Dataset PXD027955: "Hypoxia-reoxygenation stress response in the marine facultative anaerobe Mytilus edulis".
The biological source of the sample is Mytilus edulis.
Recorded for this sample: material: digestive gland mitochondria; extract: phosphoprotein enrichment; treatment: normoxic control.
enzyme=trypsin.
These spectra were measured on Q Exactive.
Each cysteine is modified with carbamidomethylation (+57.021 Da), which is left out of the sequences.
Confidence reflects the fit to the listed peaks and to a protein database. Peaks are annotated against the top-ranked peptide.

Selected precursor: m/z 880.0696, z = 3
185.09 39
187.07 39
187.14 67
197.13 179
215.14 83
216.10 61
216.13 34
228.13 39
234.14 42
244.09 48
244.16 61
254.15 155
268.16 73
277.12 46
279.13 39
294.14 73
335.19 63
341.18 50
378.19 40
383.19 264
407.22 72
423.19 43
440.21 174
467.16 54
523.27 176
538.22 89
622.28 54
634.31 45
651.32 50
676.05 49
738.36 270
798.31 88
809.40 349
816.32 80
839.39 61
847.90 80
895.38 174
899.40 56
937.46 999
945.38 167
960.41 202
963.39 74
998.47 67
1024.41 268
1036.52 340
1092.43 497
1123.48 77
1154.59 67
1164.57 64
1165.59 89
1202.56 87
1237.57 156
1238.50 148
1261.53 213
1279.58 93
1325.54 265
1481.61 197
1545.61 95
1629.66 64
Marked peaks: y2 234.14, y3 335.19, y5 523.27, y6 651.32, y7 738.36, y8 809.40, y10 937.46, y11 1036.52, y13 1164.57, y14 1279.58, b7 816.32, b8 963.39, b9 1092.43, y2-H2O 216.13, y6-NH3 634.31, y25-NH3++ 1261.53, b7-H2O 798.31, b8-CH4SO 899.40, b8-H2O 945.38, int(AD) 187.07, int(PV) 197.13, int(SQ) 216.10, int(GAV) 228.13, int(ADG) 244.09, int(PVA) 268.16, int(FE) 277.12, int(PVAD) 383.19, int(PVADG) 440.21, int(TM[Oxidation]M[Oxidation]A) 467.16, y13 M+1 1165.59
Call: VTM[Oxidation]M[Oxidation]ASYFEPVADGAVGAASQSTTSK (good)
Mods: oxidation on M3 and oxidation on M4 | Elemental formula: C111H176N28O42S2 | Mass error: -2.6 ppm | Share of listed intensity explained: 62% | Protein: TLN (MEDL_3170, A0A8S3PY79) | Residues: 116-141 | Taxon: Mytilus edulis | Neutral mass: 2637.187 Da